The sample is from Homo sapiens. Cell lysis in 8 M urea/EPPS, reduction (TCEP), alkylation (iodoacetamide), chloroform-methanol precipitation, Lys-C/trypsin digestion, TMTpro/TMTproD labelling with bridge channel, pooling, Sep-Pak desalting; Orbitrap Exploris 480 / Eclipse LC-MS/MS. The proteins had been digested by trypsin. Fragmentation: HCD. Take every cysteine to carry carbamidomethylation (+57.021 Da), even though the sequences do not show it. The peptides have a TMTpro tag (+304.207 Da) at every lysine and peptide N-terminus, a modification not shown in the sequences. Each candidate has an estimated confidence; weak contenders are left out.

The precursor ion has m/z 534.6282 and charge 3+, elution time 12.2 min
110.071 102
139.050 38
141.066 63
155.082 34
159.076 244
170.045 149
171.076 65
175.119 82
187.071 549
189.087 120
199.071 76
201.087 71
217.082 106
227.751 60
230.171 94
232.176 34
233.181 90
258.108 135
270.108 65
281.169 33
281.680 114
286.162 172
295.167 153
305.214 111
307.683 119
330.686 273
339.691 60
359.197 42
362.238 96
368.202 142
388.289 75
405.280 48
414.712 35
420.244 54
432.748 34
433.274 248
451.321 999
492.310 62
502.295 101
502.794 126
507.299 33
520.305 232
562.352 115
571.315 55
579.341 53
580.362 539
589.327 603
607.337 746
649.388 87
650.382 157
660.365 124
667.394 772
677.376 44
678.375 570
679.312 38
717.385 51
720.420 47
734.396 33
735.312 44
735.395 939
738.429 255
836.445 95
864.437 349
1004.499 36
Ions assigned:
| m/z | ion |
|---|---|
| 451.321 | y1 |
| 580.362 | y2 |
| 667.394 | y3 |
| 738.429 | y4 |
| 362.238 | b1 |
| 433.274 | b2 |
| 520.305 | b3 |
| 607.337 | b4 |
| 678.375 | b5 |
| 735.395 | b6 |
| 864.437 | b7 |
| 562.352 | y2-H2O |
| 281.680 | y2-H2O++ |
| 649.388 | y3-H2O |
| 720.420 | y4-H2O |
| 502.295 | b3-H2O |
| 589.327 | b4-H2O |
| 660.365 | b5-H2O |
| 717.385 | b6-H2O |
| 1004.499 | b9-H2O |
| 405.280 | a2 |
| 492.310 | a3 |
| 579.341 | a4 |
| 650.382 | a5 |
| 836.445 | a7 |
| 141.066 | internal AS-H2O |
| 159.076 | internal AS |
| 187.071 | internal GE |
| 189.087 | internal SE-CO |
| 199.071 | internal SE-H2O |
| 201.087 | internal EA |
| 217.082 | internal SE |
| 258.108 | internal AGE |
| 305.214 | tag ion |
Possible identities:
* GASSAGEASEK 99%
Elemental formula: C54[13C]14H114N14[15N]4O25
Calculated monoisotopic mass: 1600.8554 Da
Precursor error: +4.6 ppm
Cleavages seen: 10 of 10
Protein match: Splicing regulator ARVCF (ARVCF, O00192)
Neutral mass: 1600.863 Da
Residues the ladder does not order: none